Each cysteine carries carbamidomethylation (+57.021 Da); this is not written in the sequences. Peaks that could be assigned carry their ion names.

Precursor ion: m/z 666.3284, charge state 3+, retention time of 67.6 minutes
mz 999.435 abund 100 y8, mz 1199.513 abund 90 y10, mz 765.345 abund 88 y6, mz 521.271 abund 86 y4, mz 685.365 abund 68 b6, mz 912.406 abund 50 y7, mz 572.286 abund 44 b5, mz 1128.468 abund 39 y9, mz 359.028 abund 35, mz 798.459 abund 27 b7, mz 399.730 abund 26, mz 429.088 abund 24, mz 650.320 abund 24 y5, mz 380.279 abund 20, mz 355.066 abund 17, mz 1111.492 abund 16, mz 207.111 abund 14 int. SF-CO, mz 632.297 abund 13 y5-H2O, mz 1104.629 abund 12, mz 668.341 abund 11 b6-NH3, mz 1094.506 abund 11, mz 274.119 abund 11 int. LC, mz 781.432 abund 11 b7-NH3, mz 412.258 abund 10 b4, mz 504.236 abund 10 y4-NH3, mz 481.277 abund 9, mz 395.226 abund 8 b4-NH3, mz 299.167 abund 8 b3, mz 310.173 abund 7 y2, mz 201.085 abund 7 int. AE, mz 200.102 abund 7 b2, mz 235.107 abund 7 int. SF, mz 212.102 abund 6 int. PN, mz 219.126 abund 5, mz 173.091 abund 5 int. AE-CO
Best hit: QAVLCILAESFDEPNYK
Probability: 0.99
Calculated monoisotopic mass: 1995.9612 Da; Bond coverage: 13 of 16; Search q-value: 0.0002; Protein's organism: Drosophila melanogaster; Measured neutral mass: 1995.963 Da; Order taken from the database: Q1-A2, P14-N15, Y16-K17

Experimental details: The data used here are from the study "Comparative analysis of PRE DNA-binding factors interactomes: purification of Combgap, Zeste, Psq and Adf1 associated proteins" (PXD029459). Species sampled: Drosophila melanogaster. Affinity purification coupled to mass spectrometry was used to identify proteins associated with four Polycomb Response Element DNA-binding factors (Combgap, Psq, Zeste and Adf1) in Drosophila. Nuclear extracts from S2 cells were immunoprecipitated with polyclonal antibodies against each factor or with non-immune rabbit IgG as a control, each in triplicate. S2 nuclear extract immunoprecipitated with antibody-coupled protein A Sepharose, SDS elution, TCA precipitation, SDC reduction/alkylation, trypsin digestion, SDB-RPS StageTip cleanup; nanoLC C18 reverse phase, Orbitrap Fusion Lumos, DDA with HCD. Sample conditions: strain: S2 cells; material: nuclear extract; extract: immunoprecipitation eluate. The sample was digested using trypsin. The mass spectrometer was Orbitrap Fusion Lumos.